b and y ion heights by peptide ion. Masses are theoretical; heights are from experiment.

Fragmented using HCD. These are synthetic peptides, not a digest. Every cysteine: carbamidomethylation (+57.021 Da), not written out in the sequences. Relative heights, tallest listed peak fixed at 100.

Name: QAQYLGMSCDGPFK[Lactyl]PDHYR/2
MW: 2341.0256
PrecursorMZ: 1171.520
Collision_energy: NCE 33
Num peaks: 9
175.119 36 y1
200.103 8 b2
338.182 17 y2
475.241 77 y3
687.321 100 y5
887.437 24 y6
1131.558 14 y8
1188.580 56 y9
1303.607 8 y10

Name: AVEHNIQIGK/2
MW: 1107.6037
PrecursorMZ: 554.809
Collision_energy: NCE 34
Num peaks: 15
147.113 75 y1
171.113 58 b2
204.134 100 y2
317.218 43 y3
396.704 18 b7++
405.235 81 y7++
437.214 33 b4
445.277 14 y4
551.257 33 b5
664.341 55 b6
672.404 34 y6
792.400 45 b7
809.463 51 y7
938.505 27 y8
962.505 22 b9

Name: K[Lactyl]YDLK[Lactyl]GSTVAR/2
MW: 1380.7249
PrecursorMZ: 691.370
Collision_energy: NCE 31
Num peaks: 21
175.119 17 y1
246.156 12 y2
345.224 5 y3
364.187 27 b2
395.725 1 y7++
425.221 1 b6++
446.272 9 y4
452.267 2 y8++
479.214 69 b3
519.261 2 b8++
533.304 10 y5
590.326 89 y6
592.298 16 b4
790.442 53 y7
792.414 5 b5
849.435 1 b6
903.526 35 y8
936.467 1 b7
1018.553 100 y9
1136.583 1 b9
1181.616 21 y10

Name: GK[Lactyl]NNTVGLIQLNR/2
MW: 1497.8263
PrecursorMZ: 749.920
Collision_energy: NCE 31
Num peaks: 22
175.119 16 y1
258.145 43 b2
289.162 17 y2
372.188 16 b3
402.246 14 y3
456.785 1 y8++
485.272 1 b9++
486.231 10 b4
530.305 38 y4
587.278 7 b5
643.389 23 y5
686.347 3 b6
743.368 1 b7
756.473 13 y6
813.494 100 y7
856.452 2 b8
912.562 38 y8
1013.610 25 y9
1097.595 1 b10
1127.653 15 y10
1210.679 1 b11
1241.696 27 y11

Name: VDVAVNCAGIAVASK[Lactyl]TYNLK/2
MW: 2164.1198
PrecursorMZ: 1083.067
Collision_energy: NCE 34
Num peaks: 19
147.113 11 y1
215.103 37 b2
260.197 12 y2
314.171 96 b3
374.240 27 y3
385.208 100 b4
484.277 17 b5
537.303 32 y4
598.320 8 b6
638.351 37 y5
838.467 16 y6
886.409 4 b9
925.499 38 y7
996.536 65 y8
1095.604 41 y9
1166.642 73 y10
1279.726 10 y11
1336.747 49 y12
1407.784 26 y13

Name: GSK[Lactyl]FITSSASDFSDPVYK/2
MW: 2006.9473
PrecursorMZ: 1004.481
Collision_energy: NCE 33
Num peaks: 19
147.113 9 y1
310.176 29 y2
345.177 56 b3
409.245 3 y3
492.245 20 b4
506.297 100 y4
605.329 4 b5
621.324 8 y5
706.377 3 b6
708.356 11 y6
855.425 14 y7
970.452 8 y8
1057.484 17 y9
1128.521 18 y10
1215.553 18 y11
1302.585 29 y12
1403.633 54 y13
1516.717 17 y14
1663.785 8 y15

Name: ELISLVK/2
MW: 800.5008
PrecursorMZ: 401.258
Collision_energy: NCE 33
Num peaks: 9
147.113 72 y1
243.134 34 b2
246.181 60 y2
280.194 1 y5++
356.218 6 b3
359.265 18 y3
446.297 100 y4
559.381 36 y5
672.465 3 y6

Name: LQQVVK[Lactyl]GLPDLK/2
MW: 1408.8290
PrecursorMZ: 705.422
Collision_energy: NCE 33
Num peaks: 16
147.113 22 y1
242.150 56 b2
260.197 44 y2
370.208 38 b3
375.224 3 y3
469.277 13 b4
471.287 2 y8++
472.277 100 y4
585.361 7 y5
642.382 50 y6
825.483 3 b7
842.498 43 y7
938.567 2 b8
941.567 49 y8
1040.635 30 y9
1168.694 33 y10

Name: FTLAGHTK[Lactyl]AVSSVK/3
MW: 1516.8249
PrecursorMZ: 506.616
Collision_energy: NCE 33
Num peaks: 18
147.113 85 y1
246.181 47 y2
249.123 56 b2
333.213 20 y3
420.245 35 y4
490.266 19 b5
514.790 55 y9++
519.314 13 y5
543.301 56 y10++
578.820 95 y11++
590.351 37 y6
635.362 100 y12++
685.886 47 y13++
790.467 38 y7
891.515 70 y8
1028.573 7 y9
1085.595 18 y10
1156.632 20 y11

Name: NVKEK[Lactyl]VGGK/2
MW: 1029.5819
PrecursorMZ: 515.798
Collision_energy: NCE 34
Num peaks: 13
147.113 32 y1
204.134 12 y2
214.119 33 b2
342.214 3 b3
360.224 2 y4
409.243 26 y7++
414.235 2 b7++
458.777 4 y8++
471.256 6 b4
671.372 8 b5
817.478 100 y7
827.462 2 b7
916.546 20 y8